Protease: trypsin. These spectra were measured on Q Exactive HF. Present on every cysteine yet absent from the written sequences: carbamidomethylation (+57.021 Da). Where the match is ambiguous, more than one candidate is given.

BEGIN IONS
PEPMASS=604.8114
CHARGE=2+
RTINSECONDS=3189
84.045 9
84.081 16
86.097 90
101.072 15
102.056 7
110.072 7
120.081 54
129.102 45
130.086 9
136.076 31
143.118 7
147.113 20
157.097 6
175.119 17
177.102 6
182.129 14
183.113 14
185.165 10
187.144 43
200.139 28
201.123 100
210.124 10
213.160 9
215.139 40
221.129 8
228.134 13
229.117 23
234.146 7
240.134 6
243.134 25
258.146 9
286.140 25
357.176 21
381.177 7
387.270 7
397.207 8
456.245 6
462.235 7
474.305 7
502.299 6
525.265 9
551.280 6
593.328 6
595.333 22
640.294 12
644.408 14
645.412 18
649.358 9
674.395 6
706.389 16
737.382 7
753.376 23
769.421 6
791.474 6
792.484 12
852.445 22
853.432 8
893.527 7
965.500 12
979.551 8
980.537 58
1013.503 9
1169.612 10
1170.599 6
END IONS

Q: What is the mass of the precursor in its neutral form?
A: In daltons, 1207.608, from (m/z − 1.00728) × 2.

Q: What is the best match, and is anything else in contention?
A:
1. DIGAVLDQYSK, very high, 99%

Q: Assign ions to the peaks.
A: 84.05 is imm Q-NH3, 84.08 is imm K-NH3, 86.10 is imm L/I, 101.07 is imm Q, 129.10 is y1-H2O, 130.09 is y1-NH3, 136.08 is imm Y, 147.11 is y1, 201.12 is a2, 229.12 is b2, 234.15 is y2, 258.15 is a3, 286.14 is b3, 357.18 is b4, 397.21 is y3, 456.25 is b5, 525.27 is y4, 640.29 is y5, 753.38 is y6, 852.45 is y7
Looks chimeric with: QVSTFGLSLVR/2 at m/z 603.85, with 175.12 is y1, 228.13 is b2, 387.27 is y3, 474.31 is y4, 644.41 is y6, 791.47 is y7, 979.55 is y9